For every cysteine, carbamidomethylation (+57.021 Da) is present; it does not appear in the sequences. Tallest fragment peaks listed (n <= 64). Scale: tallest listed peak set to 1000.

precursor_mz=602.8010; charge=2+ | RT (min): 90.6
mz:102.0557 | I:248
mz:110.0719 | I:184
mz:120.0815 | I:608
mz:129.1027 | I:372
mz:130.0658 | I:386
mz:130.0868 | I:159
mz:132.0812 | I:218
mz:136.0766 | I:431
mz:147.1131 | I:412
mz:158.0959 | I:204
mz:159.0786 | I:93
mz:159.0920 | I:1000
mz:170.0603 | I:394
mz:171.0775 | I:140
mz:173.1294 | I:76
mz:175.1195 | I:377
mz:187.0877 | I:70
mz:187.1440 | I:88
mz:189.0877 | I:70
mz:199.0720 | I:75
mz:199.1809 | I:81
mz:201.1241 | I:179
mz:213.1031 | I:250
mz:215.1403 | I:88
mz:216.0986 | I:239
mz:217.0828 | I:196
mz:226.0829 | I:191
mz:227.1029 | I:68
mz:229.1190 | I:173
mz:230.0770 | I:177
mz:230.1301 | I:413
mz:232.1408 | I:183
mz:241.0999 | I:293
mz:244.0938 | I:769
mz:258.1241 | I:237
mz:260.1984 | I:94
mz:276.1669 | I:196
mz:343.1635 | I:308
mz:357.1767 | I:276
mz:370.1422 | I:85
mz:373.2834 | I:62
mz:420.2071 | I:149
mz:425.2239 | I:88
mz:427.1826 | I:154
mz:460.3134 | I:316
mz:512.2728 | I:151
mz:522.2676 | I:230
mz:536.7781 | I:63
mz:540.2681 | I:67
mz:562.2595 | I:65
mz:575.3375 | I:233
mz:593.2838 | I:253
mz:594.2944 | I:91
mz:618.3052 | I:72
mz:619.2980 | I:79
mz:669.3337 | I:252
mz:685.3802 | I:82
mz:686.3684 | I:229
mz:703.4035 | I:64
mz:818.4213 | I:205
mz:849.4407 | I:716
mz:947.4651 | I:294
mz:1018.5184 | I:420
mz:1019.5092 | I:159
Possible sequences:
1) WAEDQN[+0.9840]SLLK (confidence 0.98)
Modified residues: deamidation on N6; Calculated monoisotopic mass: 1203.5772 Da; Precursor error: +8.5 ppm; Explained intensity: 34%; Cleavages seen: 9 of 9; Precursor neutral mass: 1203.587 Da; Order not shown by the fragments: none
Identified fragments:
102.0557 → imm E
129.1027 → y(1)-H2O
130.0868 → y(1)-NH3
147.1131 → y(1)
159.0920 → imm W
230.1301 → a(2)
258.1241 → b(2)
260.1984 → y(2)
373.2834 → y(3)
460.3134 → y(4)
575.3375 → y(5)
594.2944 → p-NH3++
685.3802 → y(6)-H2O
686.3684 → y(6)-NH3
703.4035 → y(6)
818.4213 → y(7)
947.4651 → y(8)
1018.5184 → y(9)

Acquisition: Taxonomy: Homo sapiens. Recorded for this sample: method: Q Exactive, LC-MS/MS. Protease for the digest: trypsin. Fragmentation technique: HCD.